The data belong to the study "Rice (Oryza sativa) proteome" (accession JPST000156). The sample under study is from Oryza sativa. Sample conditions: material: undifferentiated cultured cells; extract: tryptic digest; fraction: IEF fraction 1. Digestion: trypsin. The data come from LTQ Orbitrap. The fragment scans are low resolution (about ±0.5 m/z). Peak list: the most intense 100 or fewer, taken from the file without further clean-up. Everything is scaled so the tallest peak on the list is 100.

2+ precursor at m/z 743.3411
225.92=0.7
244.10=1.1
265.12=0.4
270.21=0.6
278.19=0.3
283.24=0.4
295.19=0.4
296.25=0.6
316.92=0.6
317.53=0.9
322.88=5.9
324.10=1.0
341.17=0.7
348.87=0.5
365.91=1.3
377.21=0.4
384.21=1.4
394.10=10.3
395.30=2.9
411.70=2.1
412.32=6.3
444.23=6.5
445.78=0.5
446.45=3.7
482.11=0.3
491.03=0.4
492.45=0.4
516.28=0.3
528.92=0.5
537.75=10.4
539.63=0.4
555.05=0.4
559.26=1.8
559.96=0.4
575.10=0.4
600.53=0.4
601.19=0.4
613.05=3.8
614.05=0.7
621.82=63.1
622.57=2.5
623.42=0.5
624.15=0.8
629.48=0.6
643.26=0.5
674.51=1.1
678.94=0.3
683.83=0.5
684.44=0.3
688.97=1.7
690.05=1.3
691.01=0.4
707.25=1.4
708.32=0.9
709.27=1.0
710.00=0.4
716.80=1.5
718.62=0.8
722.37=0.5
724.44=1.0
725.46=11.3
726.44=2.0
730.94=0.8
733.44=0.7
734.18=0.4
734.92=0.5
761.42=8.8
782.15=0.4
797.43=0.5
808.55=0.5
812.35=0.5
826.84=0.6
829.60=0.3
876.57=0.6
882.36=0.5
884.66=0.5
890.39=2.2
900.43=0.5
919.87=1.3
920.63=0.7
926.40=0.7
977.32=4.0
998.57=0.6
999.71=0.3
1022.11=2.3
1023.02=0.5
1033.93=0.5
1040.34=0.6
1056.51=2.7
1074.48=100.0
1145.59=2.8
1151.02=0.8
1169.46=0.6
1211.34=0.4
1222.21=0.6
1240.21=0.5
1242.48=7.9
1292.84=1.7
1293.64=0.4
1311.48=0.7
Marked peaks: 446.45 [y4], 761.42 [y7 +SDI], 890.39 [y8 +E], 977.32 [y9 +S], 1074.48 [y10 +P], 537.75 [y10(2+)], 1145.59 [y11 +A], 1242.48 [y12 +P], 621.82 [y12(2+)], 412.32 [b4], 725.46 [b7 +PSE], 1056.51 [y10-H2O], 613.05 [y12-H2O(2+)], 322.88 [b3-H2O], 394.10 [b4-H2O], 726.44 [b7+i]
Rank 1: ENPAPSESDIEAAR [0.99]
Modifications: none | Chemical formula: C60H96N18O26 | Calculated monoisotopic mass: 1484.6743 Da | Matched intensity: 78% | Bond coverage: 7 of 13 | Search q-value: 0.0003 | Neutral mass: 1484.668 Da | Order taken from the database: E1-N2, S8-I10, E11-R14